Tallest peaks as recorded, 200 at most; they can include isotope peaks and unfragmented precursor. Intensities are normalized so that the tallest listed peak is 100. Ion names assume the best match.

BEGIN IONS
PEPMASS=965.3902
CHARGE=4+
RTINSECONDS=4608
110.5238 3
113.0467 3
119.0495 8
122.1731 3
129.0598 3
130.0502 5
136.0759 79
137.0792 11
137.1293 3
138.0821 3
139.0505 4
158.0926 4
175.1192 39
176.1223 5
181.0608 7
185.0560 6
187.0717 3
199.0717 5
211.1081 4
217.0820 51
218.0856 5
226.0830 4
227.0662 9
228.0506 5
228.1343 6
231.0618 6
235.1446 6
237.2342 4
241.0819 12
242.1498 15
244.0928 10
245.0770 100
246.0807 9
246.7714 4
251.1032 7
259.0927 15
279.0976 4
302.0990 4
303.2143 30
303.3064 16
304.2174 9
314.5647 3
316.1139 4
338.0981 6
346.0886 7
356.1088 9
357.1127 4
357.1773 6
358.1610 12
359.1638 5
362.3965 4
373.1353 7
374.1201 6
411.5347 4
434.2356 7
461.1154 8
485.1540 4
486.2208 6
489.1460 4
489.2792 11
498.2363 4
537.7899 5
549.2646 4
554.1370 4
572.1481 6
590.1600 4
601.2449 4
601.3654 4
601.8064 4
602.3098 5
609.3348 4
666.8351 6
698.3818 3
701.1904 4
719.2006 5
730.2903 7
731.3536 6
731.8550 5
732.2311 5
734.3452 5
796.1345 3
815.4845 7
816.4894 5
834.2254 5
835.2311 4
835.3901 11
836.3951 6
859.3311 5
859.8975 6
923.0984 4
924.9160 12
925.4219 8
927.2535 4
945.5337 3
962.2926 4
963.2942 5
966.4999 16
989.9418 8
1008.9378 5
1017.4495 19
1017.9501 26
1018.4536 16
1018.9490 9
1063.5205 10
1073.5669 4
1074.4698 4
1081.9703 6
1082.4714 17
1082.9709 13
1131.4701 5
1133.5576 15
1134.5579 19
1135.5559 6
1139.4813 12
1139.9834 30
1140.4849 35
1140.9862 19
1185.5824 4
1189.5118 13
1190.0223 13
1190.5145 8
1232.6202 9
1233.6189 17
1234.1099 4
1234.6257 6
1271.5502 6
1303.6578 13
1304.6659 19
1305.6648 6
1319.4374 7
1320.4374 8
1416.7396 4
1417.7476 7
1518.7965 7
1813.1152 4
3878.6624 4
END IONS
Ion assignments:
m/z 136.0759: imm Y
m/z 137.0792: imm Y M+1
m/z 138.0821: imm Y M+2
m/z 158.0926: y1-NH3
m/z 175.1192: y1
m/z 176.1223: y1 M+1
m/z 187.0717: internal EG
m/z 217.0820: a2
m/z 218.0856: a2 M+1
m/z 227.0662: b2-H2O
m/z 231.0618: internal DD
m/z 241.0819: internal EE-H2O
m/z 242.1498: internal IQ
m/z 244.0928: internal QD
m/z 245.0770: b2
m/z 246.0807: b2 M+1
m/z 251.1032: internal DY-CO
m/z 259.0927: internal EE
m/z 279.0976: internal DY
m/z 302.0990: internal DEG
m/z 303.2143: y2
m/z 304.2174: y2 M+1
m/z 316.1139: internal EGE
m/z 346.0886: internal DDD
m/z 356.1088: internal DEE-H2O
m/z 357.1127: internal DEE-H2O M+1
m/z 357.1773: internal IQD
m/z 358.1610: b3
m/z 359.1638: b3 M+1
m/z 373.1353: internal QDE
m/z 374.1201: internal DEE
m/z 461.1154: internal DDDD
m/z 486.2208: b4
m/z 489.1460: internal DEED
m/z 489.2792: y4
m/z 601.2449: b5
m/z 601.8064: y10^2
m/z 602.3098: y10^2 M+1
m/z 730.2903: b6
m/z 815.4845: y7
m/z 816.4894: y7 M+1
m/z 859.3311: b7
m/z 859.8975: y14^2
m/z 1008.9378: y17-NH3^2
m/z 1017.4495: y17^2
m/z 1017.9501: y17^2 M+1
m/z 1018.4536: y17^2 M+2
m/z 1018.9490: y17^2 M+3
m/z 1073.5669: y9
m/z 1081.9703: y18^2
m/z 1139.4813: y19^2
m/z 1139.9834: y19^2 M+1
m/z 1140.4849: y19^2 M+2
m/z 1140.9862: y19^2 M+3
m/z 1185.5824: y10-NH3
m/z 1319.4374: b11
m/z 1320.4374: b11 M+1
Candidate peptides:
1. DEIQDEEDDDDYVDEGEEEEEEEEEGLRGEKR 0.99
Molecular formula: C153H228N40O77
Monoisotopic mass: 3857.5155 Da
Error: +4.2 ppm
Share of listed intensity explained: 59%
Bonds covered: 17 of 31
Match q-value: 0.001
Residues the ladder does not order: D1-E2, Y12-V13, G16-E18, G26-R28, G29-E30

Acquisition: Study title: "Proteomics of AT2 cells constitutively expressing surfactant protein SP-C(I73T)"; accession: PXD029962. Derived from Mus musculus. Recorded for this sample: strain: C57BL/6J; material: isolated lung alveolar type 2 cells; genotype: Sftpc I73T knock-in (I73T/CreERT). Protease: trypsin. For these measurements the instrument was Q Exactive HF and fragmentation was done by HCD.